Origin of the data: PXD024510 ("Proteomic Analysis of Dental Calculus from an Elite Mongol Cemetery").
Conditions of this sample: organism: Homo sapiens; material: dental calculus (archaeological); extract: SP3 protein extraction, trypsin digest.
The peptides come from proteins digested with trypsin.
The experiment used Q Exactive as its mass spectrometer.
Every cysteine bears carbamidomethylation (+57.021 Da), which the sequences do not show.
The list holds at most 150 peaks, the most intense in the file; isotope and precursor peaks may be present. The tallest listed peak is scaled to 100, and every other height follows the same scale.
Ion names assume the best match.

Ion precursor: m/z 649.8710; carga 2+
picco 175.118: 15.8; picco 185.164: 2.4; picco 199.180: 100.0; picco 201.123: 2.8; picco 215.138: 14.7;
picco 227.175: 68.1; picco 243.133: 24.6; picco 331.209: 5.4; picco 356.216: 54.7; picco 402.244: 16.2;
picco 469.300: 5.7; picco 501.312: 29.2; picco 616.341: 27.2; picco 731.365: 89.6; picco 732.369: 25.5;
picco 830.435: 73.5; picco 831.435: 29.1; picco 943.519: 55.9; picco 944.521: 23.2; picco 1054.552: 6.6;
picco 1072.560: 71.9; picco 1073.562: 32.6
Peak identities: 175.118 y1; 331.209 y3; 402.244 y4; 501.312 y5; 616.341 y6; 731.365 y7; 830.435 y8; 943.519 y9; 1072.560 y10; 227.175 b2; 356.216 b3; 469.300 b4; 1054.552 y10-H2O; 199.180 a2; 215.138 internal-LE-CO; 243.133 internal-LE; 732.369 y7 13C; 831.435 y8 13C; 944.521 y9 13C; 1073.562 y10 13C
Possible peptides:
1) LLELVDDVAGVR (99%)
Modifications: none; Chemical formula: C57H99N15O19; Calculated mass: 1297.7242 Da; Mass error: +2.5 ppm; Bonds covered: 9 of 11; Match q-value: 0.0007